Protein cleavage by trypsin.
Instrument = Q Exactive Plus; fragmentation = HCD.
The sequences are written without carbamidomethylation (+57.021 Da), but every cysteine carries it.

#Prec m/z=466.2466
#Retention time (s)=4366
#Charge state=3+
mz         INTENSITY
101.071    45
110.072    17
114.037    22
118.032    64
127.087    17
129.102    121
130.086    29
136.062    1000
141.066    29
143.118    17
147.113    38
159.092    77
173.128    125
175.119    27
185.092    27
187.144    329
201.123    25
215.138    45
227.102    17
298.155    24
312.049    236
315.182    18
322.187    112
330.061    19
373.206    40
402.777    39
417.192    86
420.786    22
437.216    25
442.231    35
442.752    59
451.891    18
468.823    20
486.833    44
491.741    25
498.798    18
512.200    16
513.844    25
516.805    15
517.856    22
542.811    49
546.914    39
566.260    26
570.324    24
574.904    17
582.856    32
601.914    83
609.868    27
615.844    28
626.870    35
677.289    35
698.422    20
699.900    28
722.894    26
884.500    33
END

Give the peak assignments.
147.113 is y(1), 373.206 is y(3), 491.741 is y(7)^2, 215.138 is b(2), 129.102 is y(1)-H2O, 130.086 is y(1)-NH3, 442.231 is y(4)-H3PO4, 570.324 is y(5)-H3PO4, 698.422 is y(6)-H3PO4, 884.500 is y(7)-H3PO4, 442.752 is y(7)-H3PO4^2, 542.811 is y(9)-H3PO4^2, 187.144 is a(2), 159.092 is Imm-W

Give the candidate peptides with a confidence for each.
TLTVWKKS(+79.97)PEK
Confidence in the match: confident, 99%